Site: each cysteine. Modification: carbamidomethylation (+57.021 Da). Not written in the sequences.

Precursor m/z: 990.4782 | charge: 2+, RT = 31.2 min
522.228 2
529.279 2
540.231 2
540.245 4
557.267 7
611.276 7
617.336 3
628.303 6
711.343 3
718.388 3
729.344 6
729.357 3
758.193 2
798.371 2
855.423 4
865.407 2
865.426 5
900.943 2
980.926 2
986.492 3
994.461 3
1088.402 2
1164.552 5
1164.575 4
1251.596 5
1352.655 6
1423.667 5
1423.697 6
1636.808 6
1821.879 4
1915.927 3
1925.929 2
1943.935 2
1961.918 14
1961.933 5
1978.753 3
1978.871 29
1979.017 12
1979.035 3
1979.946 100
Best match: ASNAGGVATSGLEM[Oxidation]TQNSIR
Reliability: firm, 99%
PTMs: oxidation on M14 | Cleavages seen: 10 of 19 | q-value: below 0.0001 | Residues whose order the peaks leave open: A1-S2, N3-A4, G5-V7, G11-L12, Q16-R20
Fragment matches: b7-NH3 at 540.25, b7 at 557.27, b8-NH3 at 611.28, y5 at 617.34, b8 at 628.30, b9-H2O at 711.34, y6 at 718.39, b9 at 729.36, b10-H2O at 798.37, y7 at 865.43, b12 at 986.49, y8 at 994.46, y10 at 1164.58, y11 at 1251.60, y12 at 1352.66, y13 at 1423.70, y16 at 1636.81, y18 at 1821.88, precursor at 1979.95

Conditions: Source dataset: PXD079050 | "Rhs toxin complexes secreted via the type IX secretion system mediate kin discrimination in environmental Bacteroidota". Source species: Chryseobacterium nematophagum. The protein sample was treated with trypsin for digestion. Source instrument: timsTOF HT.